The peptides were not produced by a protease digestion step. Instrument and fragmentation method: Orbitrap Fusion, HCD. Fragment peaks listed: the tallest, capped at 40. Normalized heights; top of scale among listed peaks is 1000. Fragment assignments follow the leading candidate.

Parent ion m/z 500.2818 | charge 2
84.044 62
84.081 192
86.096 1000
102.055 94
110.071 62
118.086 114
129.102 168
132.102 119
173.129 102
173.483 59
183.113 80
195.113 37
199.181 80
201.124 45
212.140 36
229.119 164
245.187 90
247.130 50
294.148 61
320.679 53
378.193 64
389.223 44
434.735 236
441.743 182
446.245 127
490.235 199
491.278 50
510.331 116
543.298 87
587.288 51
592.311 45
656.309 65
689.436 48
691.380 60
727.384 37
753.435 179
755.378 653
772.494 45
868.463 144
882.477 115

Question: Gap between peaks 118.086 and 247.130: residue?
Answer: Spacing 129.044 -> glutamate (E), residue mass 129.043.

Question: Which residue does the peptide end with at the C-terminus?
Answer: V, that is, valine.

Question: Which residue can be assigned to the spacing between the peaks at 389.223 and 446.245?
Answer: The separation is 57.022, consistent with glycine (G) at residue mass 57.021.

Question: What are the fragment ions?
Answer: y1 = 118.09 | y2 = 247.13 | b3 = 389.22 | b4 = 446.25 | b5 = 543.30 | b6++ = 320.68 | b7 = 753.44 | b8 = 882.48 | b8++ = 441.74 | y2-H2O = 229.12 | b2-CH4SO = 212.14 | b7-CH4SO = 689.44 | parent-H2O++ = 491.28 | int. PP = 195.11 | Imm-E-H2O = 84.04 | Imm-K-NH3 = 84.08 | Imm-L/I = 86.10 | Imm-E = 102.06

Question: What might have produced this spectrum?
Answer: KM(+15.99)LGPPLEV
Est. probability: 98%

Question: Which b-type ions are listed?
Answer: b3, b4, b5, b6, b7 and b8.

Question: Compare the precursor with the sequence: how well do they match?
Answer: The m/z calculates to 500.2808, so the error is +2.0 ppm.